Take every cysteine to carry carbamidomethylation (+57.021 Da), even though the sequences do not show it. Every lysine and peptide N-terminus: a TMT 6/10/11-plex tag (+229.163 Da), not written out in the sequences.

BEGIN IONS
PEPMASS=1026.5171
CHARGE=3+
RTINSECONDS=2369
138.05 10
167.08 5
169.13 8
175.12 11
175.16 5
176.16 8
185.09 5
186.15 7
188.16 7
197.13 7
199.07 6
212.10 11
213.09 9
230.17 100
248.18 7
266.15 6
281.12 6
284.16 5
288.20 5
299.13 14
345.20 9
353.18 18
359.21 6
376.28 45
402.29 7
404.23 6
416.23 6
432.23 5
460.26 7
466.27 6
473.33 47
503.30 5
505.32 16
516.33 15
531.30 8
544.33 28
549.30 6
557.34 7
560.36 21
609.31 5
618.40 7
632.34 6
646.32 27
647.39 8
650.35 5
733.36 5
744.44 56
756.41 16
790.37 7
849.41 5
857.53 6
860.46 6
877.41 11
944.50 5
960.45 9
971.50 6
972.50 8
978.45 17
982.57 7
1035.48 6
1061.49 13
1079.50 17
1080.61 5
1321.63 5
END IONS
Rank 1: DSVDSGSTTPNSPVSESALCIPSSPK
Estimated probability: 99%
PTMs: only the fixed ones
Formula: C123[13C]8H215N31[15N]2O49S
Mass error: +0.6 ppm
Protein: Metabotropic glutamate receptor 5 (Grm5, P31424)
Residues: 1162-1187
Protein's organism: Rattus norvegicus
Neutral mass: 3076.529 Da
Order taken from the database: P10-C20
Labelled peaks:
230.17	cleaved tag
744.44	y5
473.33	y2
376.28	y1
646.32	b4
560.36	y3
978.45	b8
1079.50	b9
299.13	internal PNS
1061.49	b9-H2O
212.10	internal PN
877.41	b7
960.45	b8-H2O
345.20	b1
169.13	internal PV-CO
531.30	b3
647.39	y4
197.13	internal PV
790.37	b6
266.15	internal SPV-H2O
281.12	internal PNS-H2O
404.23	a2
857.53	y6
185.09	internal SP
284.16	internal SPV
167.08	internal SP-H2O
849.41	a7
733.36	b5
432.23	b2
503.30	a3

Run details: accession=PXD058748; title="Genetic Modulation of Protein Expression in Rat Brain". The sample was obtained from Rattus norvegicus. Conditions of this sample: material: whole brain. The protease used was trypsin. Fragmentation by HCD; spectra measured on Orbitrap Fusion.